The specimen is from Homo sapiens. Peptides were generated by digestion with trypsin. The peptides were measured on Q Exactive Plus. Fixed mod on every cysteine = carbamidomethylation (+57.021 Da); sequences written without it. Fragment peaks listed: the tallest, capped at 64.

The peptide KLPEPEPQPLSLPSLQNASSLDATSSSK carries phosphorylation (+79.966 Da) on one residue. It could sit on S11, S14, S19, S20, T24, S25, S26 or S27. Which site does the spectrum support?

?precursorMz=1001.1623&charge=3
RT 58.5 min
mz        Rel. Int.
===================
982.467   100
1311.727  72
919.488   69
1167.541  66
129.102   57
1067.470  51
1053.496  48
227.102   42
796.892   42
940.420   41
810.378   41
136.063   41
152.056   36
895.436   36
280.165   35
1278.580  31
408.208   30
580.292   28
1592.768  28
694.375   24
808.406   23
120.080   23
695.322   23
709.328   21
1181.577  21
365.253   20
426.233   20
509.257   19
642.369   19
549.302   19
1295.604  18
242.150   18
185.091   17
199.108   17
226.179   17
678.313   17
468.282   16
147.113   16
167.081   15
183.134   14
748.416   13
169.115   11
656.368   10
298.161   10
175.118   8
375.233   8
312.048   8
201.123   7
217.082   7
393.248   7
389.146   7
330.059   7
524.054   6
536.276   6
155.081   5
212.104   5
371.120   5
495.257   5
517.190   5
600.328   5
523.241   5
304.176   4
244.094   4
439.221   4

Modified at S11: KLPEPEPQPLS(ph)LPSLQNASSLDATSSSK. Localization to S11 is in line with y16++ at 796.892 and y16 at 1592.768; localization to S14 is not. Placement on S11 fits y10 at 982.467, y11 at 1053.496 and y12 at 1167.541; placement on S19 does not. Compatible with y10 at 982.467, y11 at 1053.496 and y12 at 1167.541: S11. Not compatible: S20.

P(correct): 99%
Fragment ions: 129.102 (y1-H2O), 147.113 (y1), 167.081 (internal PS-H2O), 185.091 (internal PS), 199.108 (internal PE-CO), 201.123 (internal SL), 227.102 (internal PE), 242.150 (internal LQ), 408.208 (y4), 426.233 (internal PSLQ), 439.221 (y9-H2O++), 468.282 (b4), 509.257 (y5), 580.292 (y6), 656.368 (b12-H3PO4++), 678.313 (internal PEPEPQ), 694.375 (b6), 695.322 (y7), 748.416 (b14-H3PO4++), 796.892 (y16++), 808.406 (y8), 895.436 (y9), 919.488 (b8), 982.467 (y10), 1053.496 (y11), 1167.541 (y12), 1278.580 (y13-NH3), 1295.604 (y13), 1311.727 (b12-H3PO4), 1592.768 (y16)